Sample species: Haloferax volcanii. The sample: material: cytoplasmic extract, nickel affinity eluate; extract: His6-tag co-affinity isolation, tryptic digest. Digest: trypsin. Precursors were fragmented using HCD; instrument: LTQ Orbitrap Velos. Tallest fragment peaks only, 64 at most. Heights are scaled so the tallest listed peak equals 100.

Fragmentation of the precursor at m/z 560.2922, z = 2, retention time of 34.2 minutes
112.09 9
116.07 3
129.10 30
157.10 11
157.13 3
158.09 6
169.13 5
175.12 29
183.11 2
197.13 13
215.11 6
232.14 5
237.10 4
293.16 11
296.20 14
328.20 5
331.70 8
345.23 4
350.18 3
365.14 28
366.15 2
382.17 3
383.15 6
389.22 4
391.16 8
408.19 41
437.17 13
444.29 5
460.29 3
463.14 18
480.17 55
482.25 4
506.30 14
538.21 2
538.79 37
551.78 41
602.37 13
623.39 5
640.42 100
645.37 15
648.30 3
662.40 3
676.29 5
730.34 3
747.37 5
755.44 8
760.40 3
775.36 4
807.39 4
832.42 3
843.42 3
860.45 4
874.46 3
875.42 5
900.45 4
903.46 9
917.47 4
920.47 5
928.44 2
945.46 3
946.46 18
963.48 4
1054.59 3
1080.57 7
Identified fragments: 551.78 = precursor-NH3 2+ | 129.10 = a2 | 175.12 = y1 | 946.46 = y9-NH3 | 645.37 = y6-NH3 | 157.10 = b2 | 112.09 = imm. R-NH3 | 331.70 = y6 2+ | 391.16 = internal GDAF | 158.09 = y1-NH3 | 328.20 = y3-NH3 | 747.37 = a8 | 676.29 = b7 | 444.29 = y4 | 775.36 = b8 | 482.25 = y9 2+ | 389.22 = y7 2+ | 963.48 = y9 | 917.47 = a10 | 345.23 = y3 | 760.40 = y7-NH3 | 945.46 = b10 | 648.30 = a7 | 662.40 = y6
Best match: VGEGDAFVAVR
Probability: 98%
Formula: C49H78N14O16
Precursor error: -1.9 ppm
Matched intensity: 33%
Backbone bonds with an ion: 6 of 10
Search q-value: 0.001
Protein: Phosphoenolpyruvate synthase (ppsA, A0A558G8R4)
Organism: Haloferax volcanii
Observed mass: 1118.570 Da
Peptide ends: one end was not made by the enzyme
Order not shown by the fragments: V1-G2, E3-G4, A6-F7, A9-V10